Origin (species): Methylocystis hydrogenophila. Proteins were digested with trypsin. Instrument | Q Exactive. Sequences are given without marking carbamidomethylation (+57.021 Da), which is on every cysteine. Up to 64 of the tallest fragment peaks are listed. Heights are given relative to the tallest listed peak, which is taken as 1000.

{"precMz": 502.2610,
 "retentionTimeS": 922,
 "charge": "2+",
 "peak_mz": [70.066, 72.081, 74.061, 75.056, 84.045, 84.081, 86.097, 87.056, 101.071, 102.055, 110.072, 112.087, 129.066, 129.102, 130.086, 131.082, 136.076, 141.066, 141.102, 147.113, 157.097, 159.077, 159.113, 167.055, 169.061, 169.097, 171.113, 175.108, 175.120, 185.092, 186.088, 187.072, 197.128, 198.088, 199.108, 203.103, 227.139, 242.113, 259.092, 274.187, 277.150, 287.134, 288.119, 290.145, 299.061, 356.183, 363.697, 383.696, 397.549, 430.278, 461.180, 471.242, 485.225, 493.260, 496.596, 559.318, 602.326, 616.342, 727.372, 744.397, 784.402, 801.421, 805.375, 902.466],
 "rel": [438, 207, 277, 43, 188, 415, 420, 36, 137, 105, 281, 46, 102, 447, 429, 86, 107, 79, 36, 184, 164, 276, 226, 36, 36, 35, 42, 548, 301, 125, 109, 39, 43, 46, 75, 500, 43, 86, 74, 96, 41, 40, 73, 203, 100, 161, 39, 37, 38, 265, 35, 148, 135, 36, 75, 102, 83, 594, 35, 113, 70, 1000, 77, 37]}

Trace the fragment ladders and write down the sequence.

Precursor: m/z 502.2610; charge: 2+; neutral mass: 1002.507 Da.

Here is the y series, read from the C-terminus and starting from water plus a proton (19.018):
y1 175.120: +156.102 = R
y2 274.187: +99.067 = V
y 430.278: +156.091 = a mass that would fit R, or G + V
y 559.318: +129.040 = E
y 616.342: +57.024 = G
y 744.397: +128.055 = Q
y 801.421: +57.024 = G
y 902.466: +101.045 = T
Mass difference, last y ion to MH+: 101.05 = T

Sequence with mass gaps: TTGQGE{156.091}VR.

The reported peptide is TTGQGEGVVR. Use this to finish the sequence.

- GV: calculated 156.090, observed 156.091
The whole peptide comes to 1002.509 Da, against 1002.507 measured.

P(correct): 99%
Explained peaks: 175.12 y1 | 274.19 y2 | 430.28 y4 | 559.32 y5 | 616.34 y6 | 744.40 y7 | 801.42 y8 | 902.47 y9 | 203.10 b2 | 727.37 y7-NH3 | 363.70 y7-H2O++ | 784.40 y8-NH3 | 185.09 b2-H2O | 242.11 b3-H2O | 74.06 a1 | 175.11 a2 | 493.26 p-H2O++ | 129.10 int(GV-CO) | 131.08 int(TG-CO) | 141.07 int(TG-H2O) | 157.10 int(GV) | 159.08 int(TG) | 169.06 int(GE-H2O) | 186.09 int(GQ) | 187.07 int(GE) | 287.13 int(TGQ) | 72.08 imm. V | 84.05 imm. E-H2O | 101.07 imm. Q | 102.06 imm. E | 112.09 imm. R-NH3